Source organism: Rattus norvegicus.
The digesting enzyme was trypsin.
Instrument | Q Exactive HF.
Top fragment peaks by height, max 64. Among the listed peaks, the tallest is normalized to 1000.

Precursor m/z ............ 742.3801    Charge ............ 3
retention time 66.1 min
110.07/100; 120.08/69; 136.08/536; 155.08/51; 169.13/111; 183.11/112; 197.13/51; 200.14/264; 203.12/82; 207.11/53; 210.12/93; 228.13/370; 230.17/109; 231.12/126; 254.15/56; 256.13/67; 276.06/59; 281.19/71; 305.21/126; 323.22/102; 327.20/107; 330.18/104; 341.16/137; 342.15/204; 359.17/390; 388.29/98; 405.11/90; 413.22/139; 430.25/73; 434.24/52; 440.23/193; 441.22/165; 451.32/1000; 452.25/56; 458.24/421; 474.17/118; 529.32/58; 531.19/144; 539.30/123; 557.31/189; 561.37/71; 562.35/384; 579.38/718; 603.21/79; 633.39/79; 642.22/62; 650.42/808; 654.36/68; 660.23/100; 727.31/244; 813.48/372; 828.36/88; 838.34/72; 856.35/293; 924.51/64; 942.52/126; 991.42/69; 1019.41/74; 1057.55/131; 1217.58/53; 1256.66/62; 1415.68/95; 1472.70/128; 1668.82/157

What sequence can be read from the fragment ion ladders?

From precursor m/z 742.3801 and charge 3+, the neutral mass comes to 2224.118 Da.

y ions in order from the C-terminus, measured from water plus a proton (19.018):
y1 451.32: +432.30 = K(+304.21)
y2 579.38: +128.06 = Q
y3 650.42: +71.04 = A
y4 813.48: +163.06 = Y
y5 942.52: +129.04 = E
y6 1057.55: +115.03 = D
y7 1217.58: +160.03 = C(+57.02)
y9 1415.68: +198.10 = a mass that would fit P + T
y10 1472.70: +57.02 = G
y12 1668.82: +196.12 = a mass that would fit P + V
From: last y ion; to: whole peptide (MH+); difference: 556.31 = a gap (residues unknown)

In the b series, reading runs from the N-terminus and begins at a proton (1.007):
b2 228.13: +227.12 = a mass that would fit A + R, or L/I + N, or Q + V
b3 359.17: +131.04 = M
b4 458.24: +99.07 = V
b5 557.31: +99.07 = V
b6 654.36: +97.05 = P

Across the two ladders, b 654.36 to the complement of y 1472.70: 99.07 = V

That gives <gap 227.12>MVVPVG<gap 198.10>C[Carbamidomethyl]DEYAQK[TMTpro]; these steps do not settle the rest.

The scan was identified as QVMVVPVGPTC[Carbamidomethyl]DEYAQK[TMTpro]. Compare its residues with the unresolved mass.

227.12 = QV (calculated 227.127)
198.10 = PT (calculated 198.100)
Whole peptide: calculated 2224.119 Da, measured 2224.118.

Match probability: 99%
Annotation: immonium Y 136.08, int GP 155.08, int VP-CO 169.13, int VP 197.13, a2 200.14, int VM-CO 203.12, b2-H2O 210.12, b2 228.13, int VM 231.12, int PVG 254.15, int GPT 256.13, int C[Carbamidomethyl]D 276.06, whole tag 305.21, int VMV 330.18, b3-H2O 341.16, b3-NH3 342.15, b3 359.17, int C[Carbamidomethyl]DE 405.11, a4 430.25, b4-H2O 440.23, b4-NH3 441.22, y1 451.32, int PVGPT 452.25, b4 458.24, int PTC[Carbamidomethyl]D 474.17, a5 529.32, b5-H2O 539.30, b5 557.31, y2-H2O 561.37, y2-NH3 562.35, y2 579.38, int PTC[Carbamidomethyl]DE 603.21, y3-NH3 633.39, y3 650.42, b6 654.36, y4 813.48, y5-H2O 924.51, y5 942.52, y6 1057.55, y7 1217.58, y9 1415.68, y10 1472.70, y12 1668.82